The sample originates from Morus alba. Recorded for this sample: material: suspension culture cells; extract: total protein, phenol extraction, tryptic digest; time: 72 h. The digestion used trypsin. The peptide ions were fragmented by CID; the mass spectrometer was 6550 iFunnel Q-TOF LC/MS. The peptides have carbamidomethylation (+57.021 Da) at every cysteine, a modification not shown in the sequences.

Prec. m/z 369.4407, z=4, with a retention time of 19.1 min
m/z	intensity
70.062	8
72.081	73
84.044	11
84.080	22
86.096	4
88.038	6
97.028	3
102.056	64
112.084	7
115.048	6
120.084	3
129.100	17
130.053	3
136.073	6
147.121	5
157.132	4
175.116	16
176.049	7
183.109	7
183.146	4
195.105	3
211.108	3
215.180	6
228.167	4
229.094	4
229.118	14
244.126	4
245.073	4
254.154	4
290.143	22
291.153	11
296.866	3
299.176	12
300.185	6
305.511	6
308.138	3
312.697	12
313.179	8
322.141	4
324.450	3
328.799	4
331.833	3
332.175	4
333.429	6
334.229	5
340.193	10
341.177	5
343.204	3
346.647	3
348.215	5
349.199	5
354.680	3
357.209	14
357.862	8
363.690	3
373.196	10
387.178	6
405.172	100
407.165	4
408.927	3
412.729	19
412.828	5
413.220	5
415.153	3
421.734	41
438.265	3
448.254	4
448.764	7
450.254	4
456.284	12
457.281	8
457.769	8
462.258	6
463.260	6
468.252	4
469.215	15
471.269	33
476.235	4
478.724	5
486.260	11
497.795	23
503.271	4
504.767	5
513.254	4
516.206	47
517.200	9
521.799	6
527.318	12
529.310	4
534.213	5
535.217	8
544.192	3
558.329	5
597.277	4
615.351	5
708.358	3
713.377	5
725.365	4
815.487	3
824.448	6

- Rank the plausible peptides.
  {"KEEVKVEVEDDR": "firm, 99%"}

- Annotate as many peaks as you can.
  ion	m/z
y3	405.17
imm. V	72.08
imm. E	102.06
y4-H2O	516.21
b7^2	421.73
b8^2	471.27
imm. K-NH3	84.08
y2	290.14
b7-H2O^2	412.73
y1	175.12
int(EV)	229.12
b6^2	357.21
int(EVKV)	456.28
b4	486.26
imm. E-H2O	84.04
b7-H2O	824.45
imm. D	88.04
b8-H2O^2	462.26
b6-H2O^2	348.22
b7-NH3^2	413.22
y4	534.21
b4-H2O	468.25
int(EV-H2O)	211.11
y5-H2O^2	308.14

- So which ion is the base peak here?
  The identity of the m/z 405.172 peak is y3: the last 3 residues (DDR), charge 1+.

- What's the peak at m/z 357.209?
  The signal at m/z 357.209 corresponds to b6^2, namely the first 6 residues (KEEVKV), charge 2+.